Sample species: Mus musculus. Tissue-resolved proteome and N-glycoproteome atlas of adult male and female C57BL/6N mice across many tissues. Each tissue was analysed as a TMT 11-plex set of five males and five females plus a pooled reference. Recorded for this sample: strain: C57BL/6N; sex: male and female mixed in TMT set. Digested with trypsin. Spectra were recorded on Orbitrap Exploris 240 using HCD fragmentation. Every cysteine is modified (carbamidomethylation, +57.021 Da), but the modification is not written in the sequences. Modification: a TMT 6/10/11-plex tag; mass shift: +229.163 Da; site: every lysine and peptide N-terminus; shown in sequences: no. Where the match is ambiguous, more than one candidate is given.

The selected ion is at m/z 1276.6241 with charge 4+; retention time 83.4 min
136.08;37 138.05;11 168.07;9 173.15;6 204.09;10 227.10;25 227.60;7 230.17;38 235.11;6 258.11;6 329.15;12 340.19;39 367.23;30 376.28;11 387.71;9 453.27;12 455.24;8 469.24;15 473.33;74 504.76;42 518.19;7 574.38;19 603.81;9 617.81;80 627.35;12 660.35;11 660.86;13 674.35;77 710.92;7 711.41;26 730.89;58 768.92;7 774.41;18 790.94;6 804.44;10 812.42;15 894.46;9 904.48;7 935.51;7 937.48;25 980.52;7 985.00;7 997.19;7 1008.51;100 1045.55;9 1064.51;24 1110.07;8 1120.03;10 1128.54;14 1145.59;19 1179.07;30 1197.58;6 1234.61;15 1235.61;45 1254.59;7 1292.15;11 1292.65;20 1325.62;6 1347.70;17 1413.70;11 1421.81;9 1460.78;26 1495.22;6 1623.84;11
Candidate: no confident match